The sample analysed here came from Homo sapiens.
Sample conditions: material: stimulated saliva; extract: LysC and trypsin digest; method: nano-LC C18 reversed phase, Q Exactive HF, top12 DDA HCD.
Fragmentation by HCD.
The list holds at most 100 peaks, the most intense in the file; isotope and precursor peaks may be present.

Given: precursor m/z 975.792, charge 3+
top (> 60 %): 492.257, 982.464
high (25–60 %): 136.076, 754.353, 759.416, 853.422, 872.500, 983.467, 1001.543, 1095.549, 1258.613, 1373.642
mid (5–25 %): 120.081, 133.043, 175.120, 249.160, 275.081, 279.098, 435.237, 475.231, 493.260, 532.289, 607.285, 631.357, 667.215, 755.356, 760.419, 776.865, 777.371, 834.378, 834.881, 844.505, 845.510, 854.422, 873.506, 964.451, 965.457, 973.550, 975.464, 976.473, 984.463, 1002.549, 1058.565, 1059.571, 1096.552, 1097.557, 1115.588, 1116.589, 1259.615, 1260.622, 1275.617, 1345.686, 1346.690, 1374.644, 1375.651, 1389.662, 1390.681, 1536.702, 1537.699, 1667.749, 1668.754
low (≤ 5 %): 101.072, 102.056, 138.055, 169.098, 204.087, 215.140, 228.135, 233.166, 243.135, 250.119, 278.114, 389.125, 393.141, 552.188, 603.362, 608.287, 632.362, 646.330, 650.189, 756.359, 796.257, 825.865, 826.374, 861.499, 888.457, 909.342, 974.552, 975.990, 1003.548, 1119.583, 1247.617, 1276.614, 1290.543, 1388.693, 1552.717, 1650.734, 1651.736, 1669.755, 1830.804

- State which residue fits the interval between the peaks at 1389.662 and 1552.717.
  The gap comes to 163.055. The residue that fits is tyrosine (Y), residue mass 163.063.

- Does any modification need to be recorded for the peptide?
  Yes. What should be reported: carbamidomethylation on C11.

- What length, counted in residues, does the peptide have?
  24 residues.

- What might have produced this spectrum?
  IFRDVQLEGGC(+57.02)NYDYIEVFDGPYR
Confidence: firm
Other contenders: -

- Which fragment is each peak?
  492.257 → y4
982.464 → y8
754.353 → y6
1001.543 → b8
1095.549 → y9
853.422 → y7
759.416 → b6
983.467 → y8+i
136.076 → immonium Y
1373.642 → y11
872.500 → b7
1258.613 → y10
1096.552 → y9+i
1002.549 → b8+i
607.285 → y5
493.260 → y4+i
755.356 → y6+i
1374.644 → y11+i
854.422 → y7+i
844.505 → a7
631.357 → b5
1259.615 → y10+i
1115.588 → b10
1667.749 → b14
760.419 → b6+i
964.451 → y8-18
873.506 → b7+i
1058.565 → b9
120.081 → immonium F
776.865 → b13(2+)
1389.662 → b12
1668.754 → b14+i
275.081 → int C(+57.02)N
1275.617 → b11
175.120 → y1
984.463 → y8+2i
532.289 → b4
435.237 → y3
1536.702 → y12
1116.589 → b10+i
834.378 → b14(2+)
475.231 → y4-17
973.550 → a8
133.043 → immonium C(cam)
1059.571 → b9+i
1537.699 → y12+i
1097.557 → y9+2i
965.457 → y8-18+i
845.510 → a7+i
834.881 → b14(2+)+i
1260.622 → y10+2i
1375.651 → y11+2i
777.371 → b13(2+)+i
279.098 → int YD
243.135 → int LE
1003.548 → b8+2i
632.362 → b5+i
1276.614 → b11+i
278.114 → int NY
608.287 → y5+i
1650.734 → y13
756.359 → y6+2i
1651.736 → y13+i
215.140 → int LE-28
393.141 → int NYD
101.072 → immonium Q
603.362 → a5
974.552 → a8+i
250.119 → int NY-28
1669.755 → b14+2i
1830.804 → b15
228.135 → int VQ
1247.617 → a11
389.125 → int GGC(+57.02)N
233.166 → a2
102.056 → immonium E
1552.717 → b13

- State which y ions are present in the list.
  y1, y3, y4, y5, y6, y7, y8, y9, y10, y11, y12 and y13.

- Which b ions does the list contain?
  b4, b5, b6, b7, b8, b9, b10, b11, b12, b13, b14 and b15.

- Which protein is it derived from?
  Scavenger receptor cysteine-rich domain-containing protein DMBT1 (DMBT1, Q9UGM3), residues 2049 to 2072.